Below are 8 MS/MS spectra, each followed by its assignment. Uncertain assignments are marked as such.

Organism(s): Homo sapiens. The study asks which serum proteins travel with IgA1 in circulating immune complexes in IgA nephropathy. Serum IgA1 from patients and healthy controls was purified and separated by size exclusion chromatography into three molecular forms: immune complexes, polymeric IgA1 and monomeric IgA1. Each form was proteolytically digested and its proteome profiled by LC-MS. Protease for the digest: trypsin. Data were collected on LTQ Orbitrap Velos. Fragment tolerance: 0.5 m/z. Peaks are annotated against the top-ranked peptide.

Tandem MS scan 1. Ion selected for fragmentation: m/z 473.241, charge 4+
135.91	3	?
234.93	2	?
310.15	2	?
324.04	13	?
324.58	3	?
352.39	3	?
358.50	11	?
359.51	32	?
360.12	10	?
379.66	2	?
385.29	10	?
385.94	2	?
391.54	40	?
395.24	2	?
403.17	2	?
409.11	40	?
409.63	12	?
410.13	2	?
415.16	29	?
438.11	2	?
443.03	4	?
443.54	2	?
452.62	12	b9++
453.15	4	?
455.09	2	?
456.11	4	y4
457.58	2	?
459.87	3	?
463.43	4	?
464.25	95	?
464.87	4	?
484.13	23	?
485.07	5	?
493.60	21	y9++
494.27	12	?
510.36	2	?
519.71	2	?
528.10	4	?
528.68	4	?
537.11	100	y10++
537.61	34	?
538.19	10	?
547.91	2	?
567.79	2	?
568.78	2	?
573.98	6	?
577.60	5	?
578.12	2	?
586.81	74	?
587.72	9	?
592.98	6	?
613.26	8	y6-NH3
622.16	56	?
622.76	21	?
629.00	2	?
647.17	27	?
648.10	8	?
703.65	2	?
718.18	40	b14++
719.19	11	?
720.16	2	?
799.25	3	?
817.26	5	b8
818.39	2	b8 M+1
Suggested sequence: M[Oxidation]SLIDLAGSERASSTHAK (uncertain)
Precursor neutral mass: 1888.935 Da

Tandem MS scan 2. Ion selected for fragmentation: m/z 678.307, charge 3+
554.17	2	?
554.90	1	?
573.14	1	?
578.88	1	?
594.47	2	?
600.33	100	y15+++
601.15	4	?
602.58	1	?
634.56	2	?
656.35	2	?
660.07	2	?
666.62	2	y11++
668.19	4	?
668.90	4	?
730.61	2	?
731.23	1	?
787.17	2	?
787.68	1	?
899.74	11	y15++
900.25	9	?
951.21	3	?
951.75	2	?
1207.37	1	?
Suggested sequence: MCPQLQQYEM[Oxidation]HGPEGLR (probable)
Calculated mass: 2031.8965 Da | Precursor neutral mass: 2031.899 Da

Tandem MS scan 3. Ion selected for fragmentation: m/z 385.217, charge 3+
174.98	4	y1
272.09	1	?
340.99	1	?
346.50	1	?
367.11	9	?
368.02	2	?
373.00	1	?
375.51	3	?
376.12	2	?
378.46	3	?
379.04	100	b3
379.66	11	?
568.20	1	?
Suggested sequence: KSYKNSGTIR (uncertain)
Precursor neutral mass: 1152.629 Da

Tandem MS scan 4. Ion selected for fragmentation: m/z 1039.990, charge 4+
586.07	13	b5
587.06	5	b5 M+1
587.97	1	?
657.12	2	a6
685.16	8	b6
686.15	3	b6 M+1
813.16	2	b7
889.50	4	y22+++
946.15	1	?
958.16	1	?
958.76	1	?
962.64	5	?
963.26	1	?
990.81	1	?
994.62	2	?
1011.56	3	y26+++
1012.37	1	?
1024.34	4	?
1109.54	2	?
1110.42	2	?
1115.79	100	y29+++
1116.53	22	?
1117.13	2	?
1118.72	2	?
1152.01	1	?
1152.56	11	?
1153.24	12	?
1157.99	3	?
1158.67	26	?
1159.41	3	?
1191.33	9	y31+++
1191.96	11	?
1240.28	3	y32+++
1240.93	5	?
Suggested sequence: [Gln->pyro-Glu]-QAQQM[Oxidation]VQPQSPVAVSQSKPGCYDNGKHYQINQQWER (uncertain)
Precursor neutral mass: 4155.931 Da

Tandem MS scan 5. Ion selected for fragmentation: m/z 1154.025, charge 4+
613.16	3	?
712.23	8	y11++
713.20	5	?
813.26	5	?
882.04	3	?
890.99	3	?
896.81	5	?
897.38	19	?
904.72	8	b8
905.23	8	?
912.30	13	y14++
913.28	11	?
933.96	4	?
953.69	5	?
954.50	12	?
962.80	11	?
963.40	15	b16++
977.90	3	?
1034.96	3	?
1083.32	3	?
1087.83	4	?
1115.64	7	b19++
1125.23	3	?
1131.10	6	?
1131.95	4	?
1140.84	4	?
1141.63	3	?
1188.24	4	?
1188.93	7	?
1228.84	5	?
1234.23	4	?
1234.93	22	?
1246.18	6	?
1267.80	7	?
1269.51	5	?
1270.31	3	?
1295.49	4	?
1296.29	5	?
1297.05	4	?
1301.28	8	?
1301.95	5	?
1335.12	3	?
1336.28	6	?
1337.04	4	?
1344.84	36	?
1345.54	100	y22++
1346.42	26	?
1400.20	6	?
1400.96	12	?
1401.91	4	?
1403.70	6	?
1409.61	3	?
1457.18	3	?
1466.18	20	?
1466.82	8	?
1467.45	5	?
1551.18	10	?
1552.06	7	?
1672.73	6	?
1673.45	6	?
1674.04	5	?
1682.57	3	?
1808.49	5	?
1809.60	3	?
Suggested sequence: VM[Oxidation]SVCLRVELYGCLWRDCSM[Oxidation]GVWASWQMVWWGWMTLGR (outside chance); alternatively VM[Oxidation]SVCLRVELYGCLWRDCSMGVWASWQMVWWGWM[Oxidation]TLGR (outside chance); alternatively VM[Oxidation]SVCLRVELYGCLWRDCSMGVWASWQM[Oxidation]VWWGWMTLGR (outside chance)
Precursor neutral mass: 4612.071 Da

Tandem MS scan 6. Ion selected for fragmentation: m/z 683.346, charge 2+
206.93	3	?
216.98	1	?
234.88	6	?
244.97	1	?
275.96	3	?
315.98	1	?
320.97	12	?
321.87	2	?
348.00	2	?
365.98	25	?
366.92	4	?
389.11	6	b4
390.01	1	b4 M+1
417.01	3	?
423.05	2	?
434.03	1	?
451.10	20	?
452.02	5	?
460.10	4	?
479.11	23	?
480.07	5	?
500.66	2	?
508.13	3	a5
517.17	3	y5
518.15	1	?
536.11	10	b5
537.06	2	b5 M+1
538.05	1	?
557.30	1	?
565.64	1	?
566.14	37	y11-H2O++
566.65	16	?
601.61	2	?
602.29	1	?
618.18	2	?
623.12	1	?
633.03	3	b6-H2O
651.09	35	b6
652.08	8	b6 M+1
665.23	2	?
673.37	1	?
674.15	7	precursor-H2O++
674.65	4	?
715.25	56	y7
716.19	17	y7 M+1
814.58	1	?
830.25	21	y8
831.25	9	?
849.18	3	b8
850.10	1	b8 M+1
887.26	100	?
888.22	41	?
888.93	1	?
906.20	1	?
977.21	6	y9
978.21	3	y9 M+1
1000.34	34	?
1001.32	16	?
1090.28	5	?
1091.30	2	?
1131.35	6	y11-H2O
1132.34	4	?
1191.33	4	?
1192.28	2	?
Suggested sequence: ICATFDTPNAKGK (probable)
Calculated mass: 1364.6758 Da | Precursor neutral mass: 1364.677 Da

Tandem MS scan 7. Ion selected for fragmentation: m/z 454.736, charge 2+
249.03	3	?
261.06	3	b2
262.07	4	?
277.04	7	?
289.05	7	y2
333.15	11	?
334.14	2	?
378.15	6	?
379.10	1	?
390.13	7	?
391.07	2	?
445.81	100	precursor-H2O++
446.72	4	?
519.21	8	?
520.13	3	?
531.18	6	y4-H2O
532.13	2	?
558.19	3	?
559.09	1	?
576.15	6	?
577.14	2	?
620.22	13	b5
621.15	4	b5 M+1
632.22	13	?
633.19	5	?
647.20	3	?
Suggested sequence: YPVIM[Oxidation]NR (outside chance); alternatively YPVLM[Oxidation]NR (outside chance)
Precursor neutral mass: 907.457 Da

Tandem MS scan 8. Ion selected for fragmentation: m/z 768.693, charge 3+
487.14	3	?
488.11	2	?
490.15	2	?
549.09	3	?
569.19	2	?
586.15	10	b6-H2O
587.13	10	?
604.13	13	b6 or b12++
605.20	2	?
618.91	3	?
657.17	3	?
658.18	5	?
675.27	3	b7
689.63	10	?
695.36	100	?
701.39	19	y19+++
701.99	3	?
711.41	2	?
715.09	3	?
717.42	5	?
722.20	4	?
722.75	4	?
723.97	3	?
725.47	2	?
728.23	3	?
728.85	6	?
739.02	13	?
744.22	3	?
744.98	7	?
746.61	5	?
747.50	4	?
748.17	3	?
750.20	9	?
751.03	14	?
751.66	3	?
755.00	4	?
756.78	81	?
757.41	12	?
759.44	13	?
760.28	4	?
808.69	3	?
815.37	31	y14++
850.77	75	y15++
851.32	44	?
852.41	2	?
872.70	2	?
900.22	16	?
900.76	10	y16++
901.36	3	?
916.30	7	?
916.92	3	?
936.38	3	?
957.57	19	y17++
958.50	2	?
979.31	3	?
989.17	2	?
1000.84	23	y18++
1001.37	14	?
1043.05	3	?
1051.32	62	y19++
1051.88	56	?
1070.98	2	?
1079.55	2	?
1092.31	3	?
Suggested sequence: AMTSNVASVQCDNSDKFPVYK (secure)
Calculated mass: 2303.0562 Da | Precursor neutral mass: 2303.057 Da